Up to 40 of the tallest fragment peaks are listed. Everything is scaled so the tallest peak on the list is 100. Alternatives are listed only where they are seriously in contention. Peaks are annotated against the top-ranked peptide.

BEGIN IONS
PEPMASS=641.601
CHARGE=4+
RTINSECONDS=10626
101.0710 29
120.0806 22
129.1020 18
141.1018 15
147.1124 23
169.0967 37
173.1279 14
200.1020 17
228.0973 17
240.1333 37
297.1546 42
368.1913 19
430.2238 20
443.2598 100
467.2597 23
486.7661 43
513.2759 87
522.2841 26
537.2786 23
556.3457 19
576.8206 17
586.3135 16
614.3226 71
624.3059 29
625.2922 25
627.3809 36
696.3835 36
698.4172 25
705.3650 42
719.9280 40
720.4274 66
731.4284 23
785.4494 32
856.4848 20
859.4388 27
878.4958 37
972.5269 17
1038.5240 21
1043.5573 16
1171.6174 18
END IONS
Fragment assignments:
  101.0710 imm Q
  129.1020 y1-H2O
  141.1018 int. PA-CO
  147.1124 y1
  169.0967 int. PA
  200.1020 b2
  240.1333 int. PAA
  297.1546 int. AQP
  368.1913 int. AQPA
  430.2238 b9 2+
  443.2598 y5
  467.2597 int. PGLAQ
  486.7661 b10 2+
  513.2759 b11-H2O 2+
  522.2841 b11 2+
  537.2786 b5
  556.3457 y6
  576.8206 y13 2+
  586.3135 b12 2+
  627.3809 y7
  696.3835 y16 2+
  698.4172 y8
  705.3650 b7
  785.4494 y9
  856.4848 y10
  859.4388 b9
  972.5269 b10
  1043.5573 b11
  1171.6174 b12
Potential peptides:
#1 AQHLSPAPGLAQPAAPAQASAAIPAAGK at M+1 - 90%
Elemental formula: C113H184N34O34
Backbone bonds with an ion: 15 of 27
Observed mass: 2562.375 Da (M+1 peak)

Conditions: Derived from Homo sapiens. Sample conditions: material: primary fallopian tube epithelial cells. The protein sample was treated with trypsin for digestion. Ion dissociation was performed by HCD.